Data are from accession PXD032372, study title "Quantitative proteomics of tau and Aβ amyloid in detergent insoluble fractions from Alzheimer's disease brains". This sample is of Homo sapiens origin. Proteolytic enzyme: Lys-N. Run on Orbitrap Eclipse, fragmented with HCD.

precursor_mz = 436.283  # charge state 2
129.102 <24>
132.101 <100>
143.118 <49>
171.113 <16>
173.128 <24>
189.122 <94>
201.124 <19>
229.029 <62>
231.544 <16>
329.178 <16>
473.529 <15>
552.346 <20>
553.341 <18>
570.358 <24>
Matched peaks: 132.10 (y1 +L) | 189.12 (y2 +G) | 570.36 (b5) | 171.11 (y2-H2O) | 552.35 (b5-H2O) | 553.34 (b5-NH3) | 173.13 (int. SL-CO) | 201.12 (int. SL)
Candidates:
- KLLQSLGL (confidence 90%)
Modified residues: none
Matched intensity: 63%
Species: Homo sapiens